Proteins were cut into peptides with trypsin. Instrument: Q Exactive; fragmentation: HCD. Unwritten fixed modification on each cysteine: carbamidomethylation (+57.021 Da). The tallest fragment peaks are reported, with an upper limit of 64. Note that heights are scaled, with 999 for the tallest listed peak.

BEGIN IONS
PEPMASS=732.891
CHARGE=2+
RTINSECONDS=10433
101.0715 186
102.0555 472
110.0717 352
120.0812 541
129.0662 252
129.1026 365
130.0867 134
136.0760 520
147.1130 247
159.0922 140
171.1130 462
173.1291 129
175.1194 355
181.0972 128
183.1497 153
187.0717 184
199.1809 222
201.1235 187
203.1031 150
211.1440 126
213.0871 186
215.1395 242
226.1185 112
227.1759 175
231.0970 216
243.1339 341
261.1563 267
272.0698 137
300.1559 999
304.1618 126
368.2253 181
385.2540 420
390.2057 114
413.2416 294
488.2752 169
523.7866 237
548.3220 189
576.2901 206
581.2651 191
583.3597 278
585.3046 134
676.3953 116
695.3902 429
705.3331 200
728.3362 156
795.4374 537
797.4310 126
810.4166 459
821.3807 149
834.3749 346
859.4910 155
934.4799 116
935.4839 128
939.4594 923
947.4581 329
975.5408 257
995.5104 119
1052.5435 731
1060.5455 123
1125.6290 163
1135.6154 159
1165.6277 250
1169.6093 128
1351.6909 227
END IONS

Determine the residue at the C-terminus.
Arginine, i.e. R.

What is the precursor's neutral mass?
Computed: 1463.767 Da. Method: (m/z − 1.00728) × 2.

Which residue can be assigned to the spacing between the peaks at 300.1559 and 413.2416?
Subtraction gives 113.0857, which matches the residue mass of leucine or isoleucine (L/I) (113.0841).

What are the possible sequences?
1. IGELLEDFYPIR: 0.99

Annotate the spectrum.
imm(E): 102.0555
imm(F): 120.0812
imm(Y): 136.0760
b2: 171.1130
y1: 175.1194
internal PI-CO: 183.1497
internal GE: 187.0717
internal LL-CO: 199.1809
internal PI: 211.1440
internal EL-CO: 215.1395
internal LL: 227.1759
internal EL: 243.1339
b3: 300.1559
y3: 385.2540
b4: 413.2416
y4: 548.3220
y5: 695.3902
y6: 810.4166
y7: 939.4594
y8: 1052.5435
y9: 1165.6277
y11: 1351.6909

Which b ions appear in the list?
b2, b3 and b4.

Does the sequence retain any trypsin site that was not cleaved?
It has none.

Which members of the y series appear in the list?
y1, y3, y4, y5, y6, y7, y8, y9 and y11.

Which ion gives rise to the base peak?
m/z 300.1559 is due to b3, that is, the first 3 residues (IGE), charge 1+.